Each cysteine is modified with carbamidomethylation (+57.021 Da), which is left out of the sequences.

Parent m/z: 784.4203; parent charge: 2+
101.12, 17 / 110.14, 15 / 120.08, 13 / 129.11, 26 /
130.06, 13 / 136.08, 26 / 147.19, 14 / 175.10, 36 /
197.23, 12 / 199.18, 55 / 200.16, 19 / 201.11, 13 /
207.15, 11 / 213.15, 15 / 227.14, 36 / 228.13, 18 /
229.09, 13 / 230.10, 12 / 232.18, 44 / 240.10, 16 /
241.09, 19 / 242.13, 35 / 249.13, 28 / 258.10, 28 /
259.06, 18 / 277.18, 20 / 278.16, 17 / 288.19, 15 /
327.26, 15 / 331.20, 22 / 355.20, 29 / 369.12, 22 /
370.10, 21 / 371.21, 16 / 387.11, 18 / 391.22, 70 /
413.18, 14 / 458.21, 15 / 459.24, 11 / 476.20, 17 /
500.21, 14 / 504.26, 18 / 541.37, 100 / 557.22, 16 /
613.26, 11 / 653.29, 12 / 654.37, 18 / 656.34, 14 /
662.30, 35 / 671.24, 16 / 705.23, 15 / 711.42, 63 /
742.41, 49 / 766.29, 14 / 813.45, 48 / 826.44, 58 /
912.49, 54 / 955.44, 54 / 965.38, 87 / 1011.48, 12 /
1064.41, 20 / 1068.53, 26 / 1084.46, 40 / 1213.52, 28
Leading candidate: LLQEEEDGLPLVGR [99%]
Molecular formula: C68H114N18O24
Theoretical neutral mass: 1566.8253 Da
Precursor mass error: +0.5 ppm
Matched intensity: 40%
Observed mass: 1566.826 Da
Matched peaks: y(1) (175.10), a(2) (199.18), b(2) (227.14), y(2) (232.18), a(3) (327.26), y(3) (331.20), b(3) (355.20), y(5) (541.37), b(5) (613.26), y(6) (654.37), y(12)^2 (671.24), y(7) (711.42), b(6) (742.41), y(8) (826.44), y(9) (955.44), y(10) (1084.46), y(11) (1213.52)

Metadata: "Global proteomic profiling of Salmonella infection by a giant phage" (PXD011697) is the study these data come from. Sample organism: Salmonella phage SPN3US. Recorded for this sample: material: cells; medium: M9CA medium with glucose. Protease: trypsin. Acquisition instrument: Orbitrap Fusion Lumos. Fragment tolerance: 0.5 m/z.